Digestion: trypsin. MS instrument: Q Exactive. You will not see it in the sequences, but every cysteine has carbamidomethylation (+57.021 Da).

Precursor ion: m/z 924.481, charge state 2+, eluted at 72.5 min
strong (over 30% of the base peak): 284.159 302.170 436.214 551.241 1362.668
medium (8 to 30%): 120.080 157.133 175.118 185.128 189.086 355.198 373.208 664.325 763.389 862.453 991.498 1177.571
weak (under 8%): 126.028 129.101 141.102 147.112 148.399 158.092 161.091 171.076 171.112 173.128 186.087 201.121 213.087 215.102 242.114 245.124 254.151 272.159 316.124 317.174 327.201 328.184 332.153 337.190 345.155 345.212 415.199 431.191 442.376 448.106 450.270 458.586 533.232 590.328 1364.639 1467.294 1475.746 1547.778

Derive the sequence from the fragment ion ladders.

Neutral mass 1846.947 Da (precursor m/z 924.481, 2+).

With water plus a proton (19.018) as the starting point, the y ladder from the C-terminus reads:
y1 175.118: +156.100 = R
y ion 436.214: +261.096 = a gap that could be C(+57.02) + T, or F + N, or M(+15.99) + N
y ion 551.241: +115.027 = a mass that would fit D
y ion 664.325: +113.084 = L/I
y ion 763.389: +99.064 = V
y ion 862.453: +99.064 = V
y ion 991.498: +129.045 = E
y ion 1177.571: +186.073 = W
y ion 1362.668: +185.097 = a gap that could be A + N, or G + K, or G + Q
y ion 1475.746: +113.078 = L/I
From the last y ion to the whole peptide (MH+): 372.21 = a gap of unknown composition

b ions, from the N-terminus, starting at a proton (1.007):
b2 189.086: +188.079 = a gap that could be G + M, or S + T
b3 302.170: +113.084 = L/I
b4 373.208: +71.038 = A

Partial sequence: [188.079]LAL[185.097]WEVVL[115.027][261.096]R. L stands for leucine or isoleucine, which have the same mass.

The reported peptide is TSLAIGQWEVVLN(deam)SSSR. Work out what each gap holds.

Gap 188.079 -> TS (188.080)
Gap 185.097 -> GQ (185.080)
Gap 115.027 -> N(deam) (115.027)
Gap 261.096 -> SSS (261.096)
Its calculated mass is 1846.942 Da, and the precursor gives 1846.947.

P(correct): 99%
Peak annotations: 436.214 [y4], 1362.668 [y12], 284.159 [b3-H2O], 551.241 [y5], 302.170 [b3], 373.208 [b4], 763.389 [y7], 664.325 [y6], 991.498 [y9], 1177.571 [y10], 862.453 [y8], 185.128 [internal LA], 189.086 [b2], 157.133 [internal LA-CO], 175.118 [y1], 355.198 [b4-H2O], 1475.746 [y13], 345.212 [a4], 171.076 [b2-H2O], 245.124 [y2-NH3], 415.199 [internal WEV], 158.092 [y1-NH3], 173.128 [internal SL-CO], 186.087 [internal GQ], 272.159 [internal SLA], 161.091 [a2], 201.121 [internal SL], 328.184 [internal EVV], 533.232 [y5-H2O], 171.112 [internal IG], 254.151 [internal SLA-H2O], 332.153 [y3-NH3]